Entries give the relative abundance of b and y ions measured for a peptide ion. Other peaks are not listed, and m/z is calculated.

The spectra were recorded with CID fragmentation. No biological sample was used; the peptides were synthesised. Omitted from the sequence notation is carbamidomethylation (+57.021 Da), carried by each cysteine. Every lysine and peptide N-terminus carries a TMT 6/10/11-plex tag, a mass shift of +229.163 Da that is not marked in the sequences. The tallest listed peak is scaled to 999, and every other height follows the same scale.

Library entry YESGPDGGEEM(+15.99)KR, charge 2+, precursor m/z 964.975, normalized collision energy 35
x=393.234 | h=40 | annotation=b1
x=522.276 | h=110 | annotation=b2
x=526.274 | h=20 | annotation=y7++
x=532.377 | h=10 | annotation=y2
x=609.308 | h=50 | annotation=b3
x=666.330 | h=40 | annotation=b4
x=679.412 | h=30 | annotation=y3
x=704.340 | h=30 | annotation=y11++
x=808.455 | h=40 | annotation=y4
x=877.919 | h=50 | annotation=b12++
x=878.409 | h=999 | annotation=b6
x=935.431 | h=110 | annotation=b7
x=937.497 | h=20 | annotation=y5
x=992.452 | h=10 | annotation=b8
x=1051.540 | h=460 | annotation=y7
x=1121.495 | h=70 | annotation=b9
x=1250.537 | h=60 | annotation=b10
x=1263.620 | h=10 | annotation=y9
x=1320.641 | h=20 | annotation=y10
x=1407.674 | h=40 | annotation=y11
x=1536.716 | h=20 | annotation=y12
x=1754.831 | h=20 | annotation=b12

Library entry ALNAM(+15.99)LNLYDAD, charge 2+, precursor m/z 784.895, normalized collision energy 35
x=301.207 | h=94 | annotation=b1
x=320.109 | h=125 | annotation=y3
x=414.291 | h=156 | annotation=b2
x=483.172 | h=343 | annotation=y4
x=528.334 | h=187 | annotation=b3
x=596.256 | h=250 | annotation=y5
x=599.371 | h=250 | annotation=b4
x=710.299 | h=812 | annotation=y6
x=746.407 | h=562 | annotation=b5
x=823.383 | h=156 | annotation=y7
x=859.491 | h=593 | annotation=b6
x=970.419 | h=94 | annotation=y8
x=973.534 | h=468 | annotation=b7
x=1041.456 | h=125 | annotation=y9
x=1086.618 | h=999 | annotation=b8
x=1155.499 | h=31 | annotation=y10
x=1249.681 | h=343 | annotation=b9
x=1268.583 | h=31 | annotation=y11
x=1364.708 | h=62 | annotation=b10

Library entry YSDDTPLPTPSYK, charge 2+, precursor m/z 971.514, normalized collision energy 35
x=376.276 | h=100 | annotation=y1
x=393.234 | h=50 | annotation=b1
x=480.266 | h=30 | annotation=b2
x=539.339 | h=60 | annotation=y2
x=595.292 | h=320 | annotation=b3
x=626.371 | h=20 | annotation=y3
x=710.319 | h=999 | annotation=b4
x=723.424 | h=549 | annotation=y4
x=811.367 | h=330 | annotation=b5
x=824.472 | h=40 | annotation=y5
x=908.420 | h=50 | annotation=b6
x=921.524 | h=729 | annotation=y6
x=1021.504 | h=430 | annotation=b7
x=1034.608 | h=50 | annotation=y7
x=1118.557 | h=10 | annotation=b8
x=1131.661 | h=410 | annotation=y8
x=1219.604 | h=170 | annotation=b9
x=1232.709 | h=519 | annotation=y9
x=1347.736 | h=160 | annotation=y10
x=1462.763 | h=20 | annotation=y11
x=1549.795 | h=50 | annotation=y12
x=1566.753 | h=40 | annotation=b12

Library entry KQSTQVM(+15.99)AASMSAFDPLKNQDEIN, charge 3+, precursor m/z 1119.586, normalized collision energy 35
x=452.287 | h=20 | annotation=b4++
x=516.316 | h=50 | annotation=b5++
x=565.850 | h=60 | annotation=b6++
x=587.428 | h=60 | annotation=b1
x=618.273 | h=20 | annotation=y5
x=639.368 | h=70 | annotation=b7++
x=650.359 | h=50 | annotation=y9++
x=674.887 | h=80 | annotation=b8++
x=707.872 | h=20 | annotation=y10++
x=710.405 | h=130 | annotation=b9++
x=715.487 | h=50 | annotation=b2
x=732.316 | h=30 | annotation=y6
x=753.921 | h=150 | annotation=b10++
x=781.407 | h=20 | annotation=y11++
x=816.925 | h=20 | annotation=y12++
x=819.441 | h=100 | annotation=b11++
x=860.441 | h=40 | annotation=y13++
x=862.957 | h=130 | annotation=b12++
x=898.476 | h=200 | annotation=b13++
x=903.566 | h=30 | annotation=b4
x=925.961 | h=70 | annotation=y14++
x=969.477 | h=50 | annotation=y15++
x=972.010 | h=200 | annotation=b14++
x=1004.996 | h=70 | annotation=y16++
x=1029.524 | h=999 | annotation=b15++
x=1031.625 | h=170 | annotation=b5
x=1040.515 | h=60 | annotation=y17++
x=1078.050 | h=180 | annotation=b16++
x=1089.574 | h=190 | annotation=y7
x=1130.693 | h=40 | annotation=b6
x=1134.592 | h=30 | annotation=b17++
x=1163.566 | h=30 | annotation=y19++
x=1202.658 | h=40 | annotation=y8
x=1227.596 | h=10 | annotation=y20++
x=1277.729 | h=30 | annotation=b7
x=1299.711 | h=300 | annotation=y9
x=1313.221 | h=80 | annotation=b18++
x=1321.636 | h=10 | annotation=y22++
x=1348.766 | h=20 | annotation=b8
x=1370.242 | h=30 | annotation=b19++
x=1385.665 | h=20 | annotation=y23++
x=1414.738 | h=100 | annotation=y10
x=1419.803 | h=30 | annotation=b9
x=1434.272 | h=30 | annotation=b20++
x=1491.785 | h=20 | annotation=b21++
x=1506.835 | h=20 | annotation=b10
x=1556.307 | h=50 | annotation=b22++
x=1561.806 | h=60 | annotation=y11
x=1632.843 | h=30 | annotation=y12
x=1637.875 | h=20 | annotation=b11
x=1719.875 | h=30 | annotation=y13
x=1724.908 | h=20 | annotation=b12
x=1795.945 | h=20 | annotation=b13
x=1850.916 | h=10 | annotation=y14
x=1937.948 | h=20 | annotation=y15

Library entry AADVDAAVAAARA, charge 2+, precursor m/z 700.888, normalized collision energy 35
x=246.156 | h=27 | annotation=y2
x=301.207 | h=260 | annotation=b1
x=317.193 | h=27 | annotation=y3
x=372.244 | h=246 | annotation=b2
x=388.230 | h=41 | annotation=y4
x=457.756 | h=110 | annotation=y10++
x=459.267 | h=68 | annotation=y5
x=487.271 | h=931 | annotation=b3
x=515.270 | h=41 | annotation=y11++
x=550.788 | h=82 | annotation=y12++
x=558.336 | h=493 | annotation=y6
x=586.340 | h=205 | annotation=b4
x=629.373 | h=999 | annotation=y7
x=656.365 | h=807 | annotation=b12++
x=772.404 | h=588 | annotation=b6
x=815.437 | h=137 | annotation=y9
x=843.441 | h=657 | annotation=b7
x=914.505 | h=739 | annotation=y10
x=942.509 | h=137 | annotation=b8
x=1013.547 | h=150 | annotation=b9
x=1029.532 | h=246 | annotation=y11
x=1084.584 | h=82 | annotation=b10
x=1100.569 | h=342 | annotation=y12
x=1155.621 | h=68 | annotation=b11

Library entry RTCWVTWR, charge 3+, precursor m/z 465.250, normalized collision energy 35
x=175.119 | h=544 | annotation=y1
x=193.639 | h=51 | annotation=b1++
x=231.627 | h=25 | annotation=y3++
x=244.163 | h=63 | annotation=b2++
x=281.161 | h=25 | annotation=y4++
x=324.178 | h=139 | annotation=b3++
x=361.198 | h=215 | annotation=y2
x=374.200 | h=13 | annotation=y5++
x=386.271 | h=101 | annotation=b1
x=417.218 | h=126 | annotation=b4++
x=454.216 | h=329 | annotation=y6++
x=466.752 | h=13 | annotation=b5++
x=487.319 | h=101 | annotation=b2
x=504.740 | h=51 | annotation=y7++
x=517.276 | h=999 | annotation=b6++
x=561.314 | h=771 | annotation=y4
x=610.316 | h=873 | annotation=b7++
x=647.350 | h=63 | annotation=b3
x=747.394 | h=253 | annotation=y5
x=833.429 | h=38 | annotation=b4
x=907.424 | h=38 | annotation=y6
x=932.497 | h=38 | annotation=b5
x=1008.472 | h=25 | annotation=y7
x=1033.545 | h=101 | annotation=b6

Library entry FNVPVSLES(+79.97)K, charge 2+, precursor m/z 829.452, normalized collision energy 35
x=376.276 | h=320 | annotation=y1
x=377.239 | h=180 | annotation=b1
x=486.254 | h=20 | annotation=y6++
x=491.282 | h=370 | annotation=b2
x=543.274 | h=100 | annotation=y2
x=590.350 | h=999 | annotation=b3
x=641.336 | h=330 | annotation=y9++
x=672.317 | h=40 | annotation=y3
x=687.403 | h=90 | annotation=b4
x=785.401 | h=160 | annotation=y4
x=786.471 | h=340 | annotation=b5
x=872.433 | h=100 | annotation=y5
x=873.503 | h=160 | annotation=b6
x=971.501 | h=300 | annotation=y6
x=986.587 | h=100 | annotation=b7
x=1068.554 | h=539 | annotation=y7
x=1115.630 | h=230 | annotation=b8
x=1167.622 | h=100 | annotation=y8
x=1281.665 | h=90 | annotation=y9
x=1282.628 | h=70 | annotation=b9

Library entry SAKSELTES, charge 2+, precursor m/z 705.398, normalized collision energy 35
x=317.202 | h=10 | annotation=b1
x=388.239 | h=30 | annotation=b2
x=416.768 | h=20 | annotation=b4++
x=481.290 | h=440 | annotation=b5++
x=511.782 | h=30 | annotation=y7++
x=537.832 | h=320 | annotation=b6++
x=547.301 | h=30 | annotation=y8++
x=588.355 | h=480 | annotation=b7++
x=652.877 | h=999 | annotation=b8++
x=665.299 | h=30 | annotation=y6
x=745.497 | h=30 | annotation=b3
x=832.529 | h=30 | annotation=b4
x=961.572 | h=50 | annotation=b5
x=1022.557 | h=100 | annotation=y7
x=1074.656 | h=50 | annotation=b6
x=1093.594 | h=40 | annotation=y8
x=1175.704 | h=30 | annotation=b7

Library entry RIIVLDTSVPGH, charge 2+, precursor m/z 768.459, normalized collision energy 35
x=310.151 | h=460 | annotation=y3
x=386.271 | h=10 | annotation=b1
x=409.219 | h=20 | annotation=y4
x=470.313 | h=40 | annotation=b6++
x=496.251 | h=20 | annotation=y5
x=499.355 | h=20 | annotation=b2
x=564.353 | h=90 | annotation=b8++
x=597.299 | h=200 | annotation=y6
x=612.439 | h=30 | annotation=b3
x=613.887 | h=140 | annotation=b9++
x=662.414 | h=50 | annotation=b10++
x=690.924 | h=200 | annotation=b11++
x=711.508 | h=60 | annotation=b4
x=712.326 | h=40 | annotation=y7
x=824.592 | h=50 | annotation=b5
x=825.410 | h=20 | annotation=y8
x=924.479 | h=30 | annotation=y9
x=939.619 | h=390 | annotation=b6
x=1127.699 | h=60 | annotation=b8
x=1150.647 | h=20 | annotation=y11
x=1226.767 | h=999 | annotation=b9
x=1380.841 | h=200 | annotation=b11

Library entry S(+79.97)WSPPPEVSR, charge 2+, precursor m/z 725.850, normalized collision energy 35
x=262.151 | h=10 | annotation=y2
x=361.219 | h=70 | annotation=y3
x=391.214 | h=10 | annotation=y7++
x=397.169 | h=120 | annotation=b1
x=583.248 | h=30 | annotation=b2
x=587.315 | h=60 | annotation=y5
x=670.280 | h=150 | annotation=b3
x=684.367 | h=110 | annotation=y6
x=767.333 | h=40 | annotation=b4
x=781.420 | h=999 | annotation=y7
x=864.385 | h=20 | annotation=b5
x=868.452 | h=130 | annotation=y8
x=1054.532 | h=280 | annotation=y9
x=1090.481 | h=40 | annotation=b7
x=1189.549 | h=10 | annotation=b8
x=1276.581 | h=10 | annotation=b9

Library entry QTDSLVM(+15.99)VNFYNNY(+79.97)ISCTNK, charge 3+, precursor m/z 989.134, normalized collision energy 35
x=358.229 | h=30 | annotation=b1
x=376.276 | h=340 | annotation=y1
x=459.276 | h=40 | annotation=b2
x=476.260 | h=60 | annotation=y6++
x=490.319 | h=240 | annotation=y2
x=574.303 | h=120 | annotation=b3
x=591.366 | h=210 | annotation=y3
x=654.796 | h=100 | annotation=y8++
x=661.335 | h=90 | annotation=b4
x=711.818 | h=210 | annotation=y9++
x=751.397 | h=300 | annotation=y4
x=774.419 | h=360 | annotation=b5
x=793.350 | h=250 | annotation=y10++
x=838.429 | h=999 | annotation=y5
x=866.884 | h=280 | annotation=y11++
x=873.488 | h=629 | annotation=b6
x=923.905 | h=330 | annotation=y12++
x=951.513 | h=829 | annotation=y6
x=973.439 | h=519 | annotation=y13++
x=1020.523 | h=300 | annotation=b7
x=1046.957 | h=190 | annotation=y14++
x=1096.491 | h=80 | annotation=y15++
x=1119.592 | h=569 | annotation=b8
x=1153.033 | h=40 | annotation=y16++
x=1194.543 | h=210 | annotation=y7
x=1196.549 | h=120 | annotation=y17++
x=1233.635 | h=260 | annotation=b9
x=1254.063 | h=60 | annotation=y18++
x=1304.587 | h=70 | annotation=y19++
x=1308.586 | h=150 | annotation=y8
x=1380.703 | h=310 | annotation=b10
x=1422.629 | h=160 | annotation=y9
x=1543.766 | h=190 | annotation=b11
x=1585.692 | h=80 | annotation=y10
x=1657.809 | h=60 | annotation=b12
x=1771.852 | h=10 | annotation=b13
x=1846.803 | h=10 | annotation=y12

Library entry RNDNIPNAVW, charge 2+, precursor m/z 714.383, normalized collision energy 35
x=304.166 | h=10 | annotation=y2
x=386.271 | h=20 | annotation=b1
x=421.738 | h=30 | annotation=b5++
x=470.264 | h=30 | annotation=b6++
x=500.314 | h=20 | annotation=b2
x=527.286 | h=250 | annotation=b7++
x=562.804 | h=849 | annotation=b8++
x=586.298 | h=140 | annotation=y5
x=612.338 | h=999 | annotation=b9++
x=615.341 | h=270 | annotation=b3
x=699.382 | h=30 | annotation=y6
x=729.384 | h=60 | annotation=b4
x=813.425 | h=20 | annotation=y7
x=842.468 | h=240 | annotation=b5
x=1053.564 | h=20 | annotation=b7
x=1124.601 | h=60 | annotation=b8
x=1223.669 | h=40 | annotation=b9

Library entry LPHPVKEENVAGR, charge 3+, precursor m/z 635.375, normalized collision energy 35
x=303.178 | h=20 | annotation=y3
x=343.254 | h=430 | annotation=b1
x=387.691 | h=20 | annotation=y7++
x=402.246 | h=20 | annotation=y4
x=440.307 | h=20 | annotation=b2
x=516.289 | h=100 | annotation=y5
x=566.320 | h=130 | annotation=y8++
x=577.366 | h=280 | annotation=b3
x=615.854 | h=140 | annotation=y9++
x=630.397 | h=10 | annotation=b7++
x=645.331 | h=60 | annotation=y6
x=664.380 | h=939 | annotation=y10++
x=674.419 | h=10 | annotation=b4
x=694.919 | h=130 | annotation=b8++
x=732.910 | h=90 | annotation=y11++
x=751.940 | h=40 | annotation=b9++
x=773.487 | h=120 | annotation=b5
x=774.374 | h=70 | annotation=y7
x=781.436 | h=999 | annotation=y12++
x=801.474 | h=60 | annotation=b10++
x=836.993 | h=50 | annotation=b11++
x=865.504 | h=170 | annotation=b12++
x=1131.632 | h=50 | annotation=y8
x=1327.753 | h=70 | annotation=y10
x=1388.830 | h=10 | annotation=b8